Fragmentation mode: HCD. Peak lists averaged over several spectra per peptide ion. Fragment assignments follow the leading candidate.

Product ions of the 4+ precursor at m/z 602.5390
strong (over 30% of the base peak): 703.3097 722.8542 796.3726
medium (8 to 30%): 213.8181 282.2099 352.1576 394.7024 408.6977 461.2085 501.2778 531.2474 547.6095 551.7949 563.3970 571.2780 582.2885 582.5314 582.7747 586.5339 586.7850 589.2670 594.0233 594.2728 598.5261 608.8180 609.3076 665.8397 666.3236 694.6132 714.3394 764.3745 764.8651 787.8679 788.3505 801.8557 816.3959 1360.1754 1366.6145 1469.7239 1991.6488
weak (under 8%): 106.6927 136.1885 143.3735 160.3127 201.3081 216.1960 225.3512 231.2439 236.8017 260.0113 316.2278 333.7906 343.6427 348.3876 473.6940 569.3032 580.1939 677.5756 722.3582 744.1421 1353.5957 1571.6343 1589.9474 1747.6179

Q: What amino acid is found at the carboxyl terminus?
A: It is lysine (K).

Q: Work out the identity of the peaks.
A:
282.21	y_2 2+
461.21	b_3
501.28	y_5 2+
531.25	y_10 3+
551.79	y_6 2+
563.40	y_2
586.53	prec-CH4SO 4+
586.79	prec-CH4SO 4+ isotope
589.27	b_4
608.82	y_7 2+
665.84	y_8 2+
703.31	b_5
714.34	y_9-NH3 2+
722.85	y_9 2+
764.37	y_10-CH4SO 2+
764.87	y_10-CH4SO 2+ isotope
787.87	y_10-NH3 2+
796.37	y_10 2+
816.40	b_6

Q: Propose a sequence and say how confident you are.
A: {"(itraq4)-NSDQNIM(ox)NNNTC(cam)YDK(itraq4)K(itraq4)": "firm, 99%"}

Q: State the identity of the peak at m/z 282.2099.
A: m/z 282.2099 is identified as y_2 2+, representing the last 2 residues (KK), charge 2+.

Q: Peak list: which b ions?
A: b3, b4, b5 and b6.